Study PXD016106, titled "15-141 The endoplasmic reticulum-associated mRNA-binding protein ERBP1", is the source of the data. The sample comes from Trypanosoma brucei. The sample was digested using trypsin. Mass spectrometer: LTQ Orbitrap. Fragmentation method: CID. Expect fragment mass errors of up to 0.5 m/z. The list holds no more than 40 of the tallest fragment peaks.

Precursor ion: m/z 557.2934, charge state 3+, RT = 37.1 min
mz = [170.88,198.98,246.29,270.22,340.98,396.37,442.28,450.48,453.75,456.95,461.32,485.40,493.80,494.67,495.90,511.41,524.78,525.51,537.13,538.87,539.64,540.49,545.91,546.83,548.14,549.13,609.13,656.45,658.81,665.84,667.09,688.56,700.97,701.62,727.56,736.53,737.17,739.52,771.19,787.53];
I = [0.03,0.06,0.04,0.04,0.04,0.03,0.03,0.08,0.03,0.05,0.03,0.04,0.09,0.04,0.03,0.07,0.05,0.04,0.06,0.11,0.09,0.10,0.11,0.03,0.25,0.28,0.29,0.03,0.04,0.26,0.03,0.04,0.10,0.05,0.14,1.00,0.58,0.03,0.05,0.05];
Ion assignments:
* 450.48 = y8²⁺
* 493.80 = y9²⁺ +S
* 609.13 = y11²⁺ +TE
* 700.97 = y13²⁺ +AL
* 736.53 = y14²⁺ +A
* 270.22 = b3 +VVA
* 737.17 = y6-H2O
* 727.56 = y14-H2O²⁺
Rank 1: VVAALTESGSQHAPFR (90%)
Modifications: none | Theoretical neutral mass: 1668.8584 Da | Intensity explained: 51% | Bond coverage: 5 of 15 | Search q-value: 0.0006 | Protein: Kinesin-like protein (Tb06.28P18.680, Q585N4) | Residues: 296-311 | Neutral mass: 1668.858 Da